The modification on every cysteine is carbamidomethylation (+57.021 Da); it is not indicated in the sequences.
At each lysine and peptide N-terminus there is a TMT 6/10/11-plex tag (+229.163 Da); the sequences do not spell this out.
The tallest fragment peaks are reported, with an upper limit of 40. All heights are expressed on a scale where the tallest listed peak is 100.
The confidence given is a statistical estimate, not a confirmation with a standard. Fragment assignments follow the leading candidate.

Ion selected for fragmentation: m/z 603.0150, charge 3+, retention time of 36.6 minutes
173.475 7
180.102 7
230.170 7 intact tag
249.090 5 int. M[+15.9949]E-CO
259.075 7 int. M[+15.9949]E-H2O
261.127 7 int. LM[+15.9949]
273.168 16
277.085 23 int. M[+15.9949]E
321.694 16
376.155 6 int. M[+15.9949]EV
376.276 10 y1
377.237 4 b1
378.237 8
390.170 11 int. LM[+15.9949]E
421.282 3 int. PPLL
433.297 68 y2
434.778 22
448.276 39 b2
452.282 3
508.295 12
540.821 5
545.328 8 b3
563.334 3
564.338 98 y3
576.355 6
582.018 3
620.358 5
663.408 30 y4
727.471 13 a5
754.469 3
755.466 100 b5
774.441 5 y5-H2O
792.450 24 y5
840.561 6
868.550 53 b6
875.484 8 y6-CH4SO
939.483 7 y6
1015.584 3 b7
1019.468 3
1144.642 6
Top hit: FAPPLLM[+15.9949]EVMGK
Chance of being right: 0.99
Modified residues: oxidation on M7; Chemical formula: C78[13C]8H141N15[15N]2O20S2; Precursor error: +2.3 ppm; Bond coverage: 10 of 11; From protein: Choline transporter-like protein (CHLRE_01g021500v5, A0A2K3E635); Residues: 779-790; Neutral mass: 1806.023 Da; Order not shown by the fragments: P4-L5

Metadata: This sample is of Chlamydomonas reinhardtii origin. The sample: material: extracellular vesicles from culture medium. Protease used: trypsin. Acquisition: HCD on Orbitrap Fusion.